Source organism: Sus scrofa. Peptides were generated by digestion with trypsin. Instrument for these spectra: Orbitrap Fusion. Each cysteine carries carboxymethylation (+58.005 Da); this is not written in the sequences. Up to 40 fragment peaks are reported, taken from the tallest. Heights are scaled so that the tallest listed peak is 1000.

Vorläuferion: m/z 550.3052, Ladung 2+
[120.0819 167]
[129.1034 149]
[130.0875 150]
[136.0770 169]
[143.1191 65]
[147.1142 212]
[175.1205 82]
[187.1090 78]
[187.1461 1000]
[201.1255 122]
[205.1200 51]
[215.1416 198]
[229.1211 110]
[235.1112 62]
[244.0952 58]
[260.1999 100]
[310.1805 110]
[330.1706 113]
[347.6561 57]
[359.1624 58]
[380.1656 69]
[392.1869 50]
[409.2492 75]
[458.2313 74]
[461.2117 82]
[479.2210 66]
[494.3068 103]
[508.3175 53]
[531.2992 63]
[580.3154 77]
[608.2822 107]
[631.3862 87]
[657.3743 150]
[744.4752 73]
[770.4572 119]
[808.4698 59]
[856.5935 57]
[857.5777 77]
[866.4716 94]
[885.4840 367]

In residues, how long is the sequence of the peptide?
It contains 9 residues.

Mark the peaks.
[(147.1142, "y1 +K"), (260.1999, "y2 +I"), (494.3068, "y4 +SF"), (657.3743, "y5 +Y"), (770.4572, "y6 +I"), (885.4840, "y7 +D"), (215.1416, "b2 +TL"), (330.1706, "b3 +D"), (129.1034, "y1-H2O"), (130.0875, "y1-NH3"), (187.1461, "a2"), (201.1255, "internal LD-CO"), (229.1211, "internal LD"), (235.1112, "internal SF"), (392.1869, "internal DIY"), (479.2210, "internal DIYS"), (120.0819, "immonium F"), (136.0770, "immonium Y")]

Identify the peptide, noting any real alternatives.
TLDIYSFIK (98%)

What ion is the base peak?
That peak, m/z 187.1461, is a2: the first 2 residues (TL), charge 1+, minus CO.

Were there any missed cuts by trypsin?
Zero missed sites.

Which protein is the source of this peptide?
Translation initiation factor eIF2B subunit gamma (A0A8D1Z8W7), residues 320 to 328 (other genes whose proteins hold it: 25).